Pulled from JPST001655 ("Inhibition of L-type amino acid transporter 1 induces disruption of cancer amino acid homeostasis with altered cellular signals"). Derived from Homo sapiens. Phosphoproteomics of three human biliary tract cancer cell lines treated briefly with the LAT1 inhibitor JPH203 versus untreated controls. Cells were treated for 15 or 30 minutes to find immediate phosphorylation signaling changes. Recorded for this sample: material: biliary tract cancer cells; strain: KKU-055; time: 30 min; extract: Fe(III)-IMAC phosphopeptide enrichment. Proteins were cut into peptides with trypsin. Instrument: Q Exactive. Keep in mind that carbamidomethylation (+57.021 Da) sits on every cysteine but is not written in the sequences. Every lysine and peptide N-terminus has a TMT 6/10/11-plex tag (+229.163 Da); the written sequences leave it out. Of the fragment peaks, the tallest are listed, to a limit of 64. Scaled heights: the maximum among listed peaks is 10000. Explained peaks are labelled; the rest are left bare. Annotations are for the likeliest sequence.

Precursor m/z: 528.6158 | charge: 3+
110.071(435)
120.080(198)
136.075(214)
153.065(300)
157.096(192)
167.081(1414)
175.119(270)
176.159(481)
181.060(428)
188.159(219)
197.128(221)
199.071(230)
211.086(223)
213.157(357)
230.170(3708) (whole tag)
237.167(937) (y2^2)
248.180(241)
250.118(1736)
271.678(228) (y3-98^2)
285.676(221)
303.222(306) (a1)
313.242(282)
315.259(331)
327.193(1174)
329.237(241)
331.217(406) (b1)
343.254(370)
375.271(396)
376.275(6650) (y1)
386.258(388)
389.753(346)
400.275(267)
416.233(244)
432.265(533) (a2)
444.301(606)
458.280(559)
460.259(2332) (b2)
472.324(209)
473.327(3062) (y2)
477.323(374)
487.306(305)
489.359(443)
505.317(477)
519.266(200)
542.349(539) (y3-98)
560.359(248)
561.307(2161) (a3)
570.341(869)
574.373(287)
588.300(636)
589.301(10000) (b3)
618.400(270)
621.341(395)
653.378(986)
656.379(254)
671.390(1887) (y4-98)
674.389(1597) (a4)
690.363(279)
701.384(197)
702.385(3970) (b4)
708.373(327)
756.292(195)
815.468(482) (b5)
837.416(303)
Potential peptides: {"TEELIES(ph)PK": "99%"}
Calculated monoisotopic mass: 1582.8261 Da
Precursor mass error: -0.3 ppm
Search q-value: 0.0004
Protein: Protein SCAF11 (SCAF11, Q99590)
Position in protein: 602-610
Residues the ladder does not order: E6-S7